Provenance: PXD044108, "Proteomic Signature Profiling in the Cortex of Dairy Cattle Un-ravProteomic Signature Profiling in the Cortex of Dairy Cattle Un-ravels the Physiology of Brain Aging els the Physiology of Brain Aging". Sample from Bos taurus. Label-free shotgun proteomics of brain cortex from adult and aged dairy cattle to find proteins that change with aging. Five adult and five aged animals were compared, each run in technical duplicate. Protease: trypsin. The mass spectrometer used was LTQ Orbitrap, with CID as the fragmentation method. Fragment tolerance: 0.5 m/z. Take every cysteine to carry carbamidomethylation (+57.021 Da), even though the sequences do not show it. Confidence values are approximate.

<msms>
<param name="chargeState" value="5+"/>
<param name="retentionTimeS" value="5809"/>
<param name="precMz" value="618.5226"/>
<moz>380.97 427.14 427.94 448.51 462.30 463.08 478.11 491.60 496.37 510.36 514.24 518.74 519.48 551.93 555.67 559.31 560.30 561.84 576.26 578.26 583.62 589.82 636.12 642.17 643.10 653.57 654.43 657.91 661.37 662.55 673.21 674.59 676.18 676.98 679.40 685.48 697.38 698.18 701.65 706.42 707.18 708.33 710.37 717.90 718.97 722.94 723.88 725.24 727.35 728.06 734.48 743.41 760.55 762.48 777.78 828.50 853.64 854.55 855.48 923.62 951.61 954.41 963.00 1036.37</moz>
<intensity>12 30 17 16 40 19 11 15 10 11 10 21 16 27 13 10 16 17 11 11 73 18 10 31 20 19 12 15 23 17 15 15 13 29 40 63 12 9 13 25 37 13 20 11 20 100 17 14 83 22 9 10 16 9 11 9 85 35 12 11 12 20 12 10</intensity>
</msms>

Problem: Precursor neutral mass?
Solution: First m/z − 1.00728, then × 5: 3087.577 Da.

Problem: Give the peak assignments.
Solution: {"b7++": 380.97, "b8++": 462.30, "b10++": 583.62, "y18+++": 642.17, "b6": 661.37, "b18+++ or y19-H2O+++": 679.40, "y19+++": 685.48, "b13++": 718.97, "y20+++": 722.94, "b7": 760.55, "y8": 853.64, "y8 M+1": 854.55, "b8": 923.62, "y9": 954.41}

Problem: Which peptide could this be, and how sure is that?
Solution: ALSDHHVYLEGTLLKPNM[+15.9949]VTPGHACAIK (99%)